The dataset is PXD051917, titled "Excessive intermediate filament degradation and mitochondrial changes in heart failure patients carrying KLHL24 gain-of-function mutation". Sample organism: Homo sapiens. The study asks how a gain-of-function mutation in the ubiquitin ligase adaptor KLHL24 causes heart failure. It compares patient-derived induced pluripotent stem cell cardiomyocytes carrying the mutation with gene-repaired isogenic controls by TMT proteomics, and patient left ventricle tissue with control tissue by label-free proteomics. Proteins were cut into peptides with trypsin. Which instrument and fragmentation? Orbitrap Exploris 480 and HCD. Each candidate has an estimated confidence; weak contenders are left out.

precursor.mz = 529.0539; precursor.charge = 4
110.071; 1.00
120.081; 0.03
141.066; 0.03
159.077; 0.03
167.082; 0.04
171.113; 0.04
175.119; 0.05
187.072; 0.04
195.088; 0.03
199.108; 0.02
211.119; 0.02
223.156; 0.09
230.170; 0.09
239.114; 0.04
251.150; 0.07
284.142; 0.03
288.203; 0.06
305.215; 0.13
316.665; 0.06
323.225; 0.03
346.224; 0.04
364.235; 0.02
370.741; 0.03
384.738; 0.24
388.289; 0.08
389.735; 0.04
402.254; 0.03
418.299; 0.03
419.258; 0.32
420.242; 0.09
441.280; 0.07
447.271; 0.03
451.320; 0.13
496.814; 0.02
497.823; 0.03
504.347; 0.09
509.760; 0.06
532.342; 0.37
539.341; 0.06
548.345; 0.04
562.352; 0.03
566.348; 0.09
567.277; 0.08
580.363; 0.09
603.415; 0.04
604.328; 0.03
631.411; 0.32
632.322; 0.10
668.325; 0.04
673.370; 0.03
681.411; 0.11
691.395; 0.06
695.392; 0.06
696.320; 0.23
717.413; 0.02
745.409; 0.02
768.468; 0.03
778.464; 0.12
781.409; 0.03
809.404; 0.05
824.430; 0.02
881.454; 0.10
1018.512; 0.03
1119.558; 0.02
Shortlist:
* [TMTpro]-NLVHIITHGEEK[TMTpro]D: 0.99
Chemical formula: C81[13C]14H155N21[15N]4O28
Calculated monoisotopic mass: 2112.1824 Da
Error: +1.9 ppm
Intensity explained: 65%
From protein: Myosin regulatory light chain 2, ventricular/cardiac muscle isoform (MYL2, P10916)
Fragment matches:
- H immonium, 110.071
- int(GE-CO), 159.077
- int(GE), 187.072
- int(HG), 195.088
- int(TH-CO), 211.119
- int(HI-CO), 223.156
- int(TH), 239.114
- int(HI), 251.150
- tag ion, 305.215
- int(HII), 364.235
- b4++, 384.738
- b1, 419.258
- b5++, 441.280
- b6++, 497.823
- a2, 504.347
- y6++, 509.760
- b2, 532.342
- b7-H2O++, 539.341
- b7++, 548.345
- int(EK[TMTpro]), 562.352
- y2, 566.348
- a3, 603.415
- b3, 631.411
- y9++, 673.370
- int(EEK[TMTpro]), 691.395
- y3, 695.392
- b4, 768.468
- y4, 824.430
- y5, 881.454
- y6, 1018.512
- y7, 1119.558
Likely interfering peptide: [TMTpro]-DM[Oxidation]ELPTEK[TMTpro]/3 at m/z 529.63, with y1 451.320, b2 567.277, y2 580.363, y3 681.411, b3 696.320, y4 778.464, b4 809.404